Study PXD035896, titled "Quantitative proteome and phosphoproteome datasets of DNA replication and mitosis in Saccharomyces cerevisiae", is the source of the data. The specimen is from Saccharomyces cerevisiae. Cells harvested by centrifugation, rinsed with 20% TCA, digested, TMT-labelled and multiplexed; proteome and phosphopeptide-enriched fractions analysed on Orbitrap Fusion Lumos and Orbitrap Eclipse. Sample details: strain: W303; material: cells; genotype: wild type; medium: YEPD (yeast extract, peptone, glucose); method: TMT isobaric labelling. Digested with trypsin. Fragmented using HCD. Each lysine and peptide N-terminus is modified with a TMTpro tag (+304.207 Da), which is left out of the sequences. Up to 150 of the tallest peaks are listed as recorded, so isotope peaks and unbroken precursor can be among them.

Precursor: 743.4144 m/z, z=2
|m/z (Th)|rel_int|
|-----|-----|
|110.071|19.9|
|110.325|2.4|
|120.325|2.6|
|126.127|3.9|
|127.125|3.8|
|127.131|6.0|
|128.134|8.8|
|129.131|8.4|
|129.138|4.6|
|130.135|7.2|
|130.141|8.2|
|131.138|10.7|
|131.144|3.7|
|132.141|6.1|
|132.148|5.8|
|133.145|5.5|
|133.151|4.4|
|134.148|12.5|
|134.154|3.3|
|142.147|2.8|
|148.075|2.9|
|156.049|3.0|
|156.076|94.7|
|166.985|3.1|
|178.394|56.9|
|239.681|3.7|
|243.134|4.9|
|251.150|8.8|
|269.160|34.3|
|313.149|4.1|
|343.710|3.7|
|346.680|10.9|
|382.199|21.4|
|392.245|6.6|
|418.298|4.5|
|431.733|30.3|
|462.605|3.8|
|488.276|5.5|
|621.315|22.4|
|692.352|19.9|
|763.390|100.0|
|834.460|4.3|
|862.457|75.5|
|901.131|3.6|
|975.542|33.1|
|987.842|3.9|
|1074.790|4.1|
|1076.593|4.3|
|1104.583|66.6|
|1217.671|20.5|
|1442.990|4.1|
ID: SNDAAVLEILH (99%)
Modified residues: only the fixed ones
Chemical formula: C59[13C]7H109N15[15N]2O21
Precursor mass error: -1.1 ppm
Share of listed intensity explained: 78%
Backbone bonds with an ion: 9 of 10
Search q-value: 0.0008
Precursor neutral mass: 1484.814 Da
Cleavage: one end was not made by the enzyme
Stretches of unproven order: N2-D3
Assigned peaks: 156.076 y1 +H; 269.160 y2 +L; 392.245 b1 +S; 621.315 b3 +ND; 692.352 b4 +A; 763.390 b5 +A; 862.457 b6 +V; 975.542 b7 +L; 1104.583 b8 +E; 1217.671 b9 +I; 251.150 y2-H2O; 488.276 b2-H2O; 834.460 a6; 1076.593 a8; 243.134 internal LE; 110.071 H immonium; 126.127 tag reporter; 127.125 tag reporter; 127.131 tag reporter; 128.134 tag reporter; 129.131 tag reporter; 129.138 tag reporter; 130.135 tag reporter; 130.141 tag reporter; 131.138 tag reporter; 131.144 tag reporter; 132.141 tag reporter; 132.148 tag reporter; 133.145 tag reporter; 133.151 tag reporter; 134.148 tag reporter; 134.154 tag reporter